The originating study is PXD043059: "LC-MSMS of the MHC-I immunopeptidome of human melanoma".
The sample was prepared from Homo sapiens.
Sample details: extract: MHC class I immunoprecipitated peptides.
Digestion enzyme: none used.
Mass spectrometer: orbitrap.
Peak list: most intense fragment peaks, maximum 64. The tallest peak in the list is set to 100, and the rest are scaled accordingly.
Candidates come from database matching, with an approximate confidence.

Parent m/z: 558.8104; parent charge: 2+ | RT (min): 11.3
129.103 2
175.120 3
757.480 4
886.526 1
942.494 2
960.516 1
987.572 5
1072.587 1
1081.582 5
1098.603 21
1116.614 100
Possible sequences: {"ETEKQAVRR": 0.90}
PTMs: none; Elemental formula: C45H81N17O16; Calculated monoisotopic mass: 1115.6047 Da; Source protein: Protein MTSS 2 (MTSS2, Q765P7); Location: 180-188; Organism: Homo sapiens; Neutral mass: 1115.606 Da; Stretches of unproven order: K4-R8
What each peak is: 1116.61 p+, 987.57 y8+, 757.48 y6+, 175.12 y1+, 942.49 b8+, 886.53 y7+